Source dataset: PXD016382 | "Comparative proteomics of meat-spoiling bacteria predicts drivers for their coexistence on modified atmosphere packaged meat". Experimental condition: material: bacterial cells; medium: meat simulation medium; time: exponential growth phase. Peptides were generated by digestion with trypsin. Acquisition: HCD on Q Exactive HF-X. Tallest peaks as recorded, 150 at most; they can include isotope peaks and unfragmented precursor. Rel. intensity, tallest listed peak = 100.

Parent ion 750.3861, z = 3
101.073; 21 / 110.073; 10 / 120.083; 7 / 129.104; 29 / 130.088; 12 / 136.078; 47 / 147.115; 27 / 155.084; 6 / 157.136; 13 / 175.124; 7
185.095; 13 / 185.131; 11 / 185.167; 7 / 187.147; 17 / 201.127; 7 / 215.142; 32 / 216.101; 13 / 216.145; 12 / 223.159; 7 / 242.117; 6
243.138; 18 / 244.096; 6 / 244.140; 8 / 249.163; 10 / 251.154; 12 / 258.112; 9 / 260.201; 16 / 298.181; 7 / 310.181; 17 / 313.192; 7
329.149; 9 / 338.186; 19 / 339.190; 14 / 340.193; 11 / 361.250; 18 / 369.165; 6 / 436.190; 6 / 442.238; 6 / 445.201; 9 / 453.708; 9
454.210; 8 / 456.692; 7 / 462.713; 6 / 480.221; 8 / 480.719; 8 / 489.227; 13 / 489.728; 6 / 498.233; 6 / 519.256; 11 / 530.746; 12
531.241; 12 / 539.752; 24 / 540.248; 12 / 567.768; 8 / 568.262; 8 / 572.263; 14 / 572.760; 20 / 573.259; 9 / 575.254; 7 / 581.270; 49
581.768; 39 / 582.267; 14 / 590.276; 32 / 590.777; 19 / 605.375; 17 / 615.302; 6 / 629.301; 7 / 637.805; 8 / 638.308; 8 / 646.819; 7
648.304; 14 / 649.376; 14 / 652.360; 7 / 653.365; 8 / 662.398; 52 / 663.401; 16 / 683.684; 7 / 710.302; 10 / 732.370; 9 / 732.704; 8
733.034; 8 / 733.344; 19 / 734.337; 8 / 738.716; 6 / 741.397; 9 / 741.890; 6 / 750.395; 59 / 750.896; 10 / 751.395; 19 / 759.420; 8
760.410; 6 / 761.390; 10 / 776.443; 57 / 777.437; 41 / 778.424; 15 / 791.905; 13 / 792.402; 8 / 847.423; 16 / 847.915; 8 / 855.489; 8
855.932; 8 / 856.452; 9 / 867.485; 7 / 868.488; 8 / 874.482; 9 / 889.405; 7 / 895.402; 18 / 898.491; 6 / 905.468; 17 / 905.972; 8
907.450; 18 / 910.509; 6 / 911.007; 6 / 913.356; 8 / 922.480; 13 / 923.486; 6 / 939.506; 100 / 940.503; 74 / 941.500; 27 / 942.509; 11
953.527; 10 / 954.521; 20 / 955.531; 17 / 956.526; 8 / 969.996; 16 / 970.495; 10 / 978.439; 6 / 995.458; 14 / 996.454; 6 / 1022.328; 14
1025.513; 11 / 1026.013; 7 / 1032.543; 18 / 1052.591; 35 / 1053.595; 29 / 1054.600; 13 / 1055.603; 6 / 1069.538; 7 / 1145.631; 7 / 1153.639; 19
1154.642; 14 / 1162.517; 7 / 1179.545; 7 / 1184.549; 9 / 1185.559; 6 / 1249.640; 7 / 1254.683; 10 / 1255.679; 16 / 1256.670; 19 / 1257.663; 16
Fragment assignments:
147.115 y1 +K
260.201 y2 +L
361.250 y3 +T
605.375 y5 +PF
662.398 y6 +G
776.443 y7 +N
939.506 y8 +Y
1052.591 y9 +L
1153.639 y10 +T
1254.683 y11 +T
462.713 b9(2+)
995.458 b10 +A
498.233 b10(2+)
129.104 y1-18
130.088 y1-17
759.420 y7-17
922.480 y8-17
741.397 y14-18(2+)
575.254 b5-17
453.708 b9-18(2+)
978.439 b10-17
489.227 b10-18(2+)
539.752 b11-18(2+)
1179.545 b12-18
590.276 b12-18(2+)
646.819 b13-18(2+)
101.073 a1
120.083 imm(F)
136.078 imm(Y)
454.210 b9-18(2+)+i
489.728 b10-18(2+)+i
540.248 b11-18(2+)+i
590.777 b12-18(2+)+i
663.401 y6+i
923.486 y8-17+i
940.503 y8+i
941.500 y8+2i
942.509 y8+3i
996.454 b10+i
1053.595 y9+i
1054.600 y9+2i
1055.603 y9+3i
1154.642 y10+i
Interpretation: QGDKYGTSSATTLYNGPFTLK (99%)
Molecular formula: C100H153N25O34 | Monoisotopic mass: 2248.1012 Da | Precursor mass error: +15.7 ppm | Cleavages seen: 11 of 20 | Neutral mass: 2248.136 Da
Probably co-isolated: LAQEVQGNEHISALIESEQR [z=3] - b2 185.131, b3 313.192, b4 442.238, y4 519.256, y5 648.304, y6 761.390, y9 1032.543, y10 1145.631